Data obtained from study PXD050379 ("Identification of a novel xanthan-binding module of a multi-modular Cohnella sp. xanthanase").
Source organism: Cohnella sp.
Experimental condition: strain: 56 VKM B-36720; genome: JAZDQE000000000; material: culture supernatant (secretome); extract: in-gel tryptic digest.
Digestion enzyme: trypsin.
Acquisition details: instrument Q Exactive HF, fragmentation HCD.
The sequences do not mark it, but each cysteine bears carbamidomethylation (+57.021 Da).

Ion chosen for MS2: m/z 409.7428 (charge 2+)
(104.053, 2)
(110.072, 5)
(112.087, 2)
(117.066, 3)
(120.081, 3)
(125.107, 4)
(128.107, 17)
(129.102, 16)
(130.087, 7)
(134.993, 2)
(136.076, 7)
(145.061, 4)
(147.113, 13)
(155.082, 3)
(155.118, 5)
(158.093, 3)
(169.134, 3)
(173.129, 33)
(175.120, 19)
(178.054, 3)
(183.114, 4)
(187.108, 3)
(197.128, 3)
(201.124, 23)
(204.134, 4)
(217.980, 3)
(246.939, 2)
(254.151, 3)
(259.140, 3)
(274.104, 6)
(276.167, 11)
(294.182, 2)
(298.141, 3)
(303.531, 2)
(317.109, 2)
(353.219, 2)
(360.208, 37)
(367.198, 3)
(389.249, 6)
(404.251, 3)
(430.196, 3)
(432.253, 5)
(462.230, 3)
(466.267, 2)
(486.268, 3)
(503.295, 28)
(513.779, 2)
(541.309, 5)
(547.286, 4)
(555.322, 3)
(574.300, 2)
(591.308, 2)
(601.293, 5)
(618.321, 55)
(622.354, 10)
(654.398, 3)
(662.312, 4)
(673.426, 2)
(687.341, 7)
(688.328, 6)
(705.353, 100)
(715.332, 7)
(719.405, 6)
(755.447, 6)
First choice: VPGVVYGK
Confidence in the match: 0.99
Theoretical neutral mass: 817.4698 Da; Intensity explained: 22%; Cleavages seen: 7 of 7; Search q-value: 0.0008; Measured neutral mass: 817.471 Da
Interpreted peaks:
ion	m/z
y1-H2O+	129.10
y1-NH3+	130.09
immonium Y	136.08
y1+	147.11
a2+	169.13
y2-NH3+	187.11
b2+	197.13
y2+	204.13
b3+	254.15
b4+	353.22
y7++	360.21
y3+	367.20
y4+	466.27
y6+	622.35
y7+	719.41